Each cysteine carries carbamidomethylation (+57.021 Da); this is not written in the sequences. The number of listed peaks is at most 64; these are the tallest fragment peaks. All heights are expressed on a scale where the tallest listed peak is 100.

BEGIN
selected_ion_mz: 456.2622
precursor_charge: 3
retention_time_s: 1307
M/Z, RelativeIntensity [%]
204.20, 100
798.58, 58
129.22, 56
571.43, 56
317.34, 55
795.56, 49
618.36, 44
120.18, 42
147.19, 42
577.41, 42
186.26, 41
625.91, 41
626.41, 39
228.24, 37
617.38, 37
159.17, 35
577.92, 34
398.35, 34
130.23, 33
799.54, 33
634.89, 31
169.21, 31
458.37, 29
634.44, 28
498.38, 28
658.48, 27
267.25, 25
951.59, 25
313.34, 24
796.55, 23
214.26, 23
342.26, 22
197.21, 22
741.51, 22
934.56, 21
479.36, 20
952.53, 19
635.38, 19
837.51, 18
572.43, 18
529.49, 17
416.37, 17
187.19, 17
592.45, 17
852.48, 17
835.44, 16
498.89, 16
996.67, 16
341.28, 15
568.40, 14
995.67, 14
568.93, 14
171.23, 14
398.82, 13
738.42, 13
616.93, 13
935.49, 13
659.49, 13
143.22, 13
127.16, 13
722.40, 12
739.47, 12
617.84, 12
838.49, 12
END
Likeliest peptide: VNGTSLHELVIGK (very strong, 99%)
PTMs: none | Formula: C60H103N17O19 | Monoisotopic mass: 1365.7616 Da | Precursor mass error: +2.3 ppm | Share of listed intensity explained: 41% | Cleavages seen: 10 of 12 | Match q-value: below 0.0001 | Protein: Small ribosomal subunit protein uS12 (rps12, A9A466) | Protein positions: 127-139 | Species: Nitrosopumilus maritimus | Precursor neutral mass: 1365.765 Da
Peak annotations:
- y2, 204.20
- y1-H2O, 129.22
- y3, 317.34
- y7, 795.56
- y1, 147.19
- y11²⁺, 577.41
- a2 or y2-H2O, 186.26
- y3²⁺, 159.17
- y7²⁺ or y4-H2O, 398.35
- y12²⁺, 634.44
- y9²⁺, 498.38
- y6, 658.48
- b9, 951.59
- y7 13C, 796.55
- b2, 214.26
- b2-NH3, 197.21
- b9 13C, 952.53
- y5, 529.49
- y4, 416.37
- y9, 995.67
- y6 13C, 659.49

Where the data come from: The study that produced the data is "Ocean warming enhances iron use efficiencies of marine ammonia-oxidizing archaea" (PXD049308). Species: Nitrosopumilus maritimus SCM1. Conditions of this sample: strain: SCM1; material: whole cells; medium: trace metal clean medium with 1 mM ammonia. Digestion was done with trypsin. MS used: Orbitrap Fusion. Expect fragment mass errors of up to 0.5 m/z.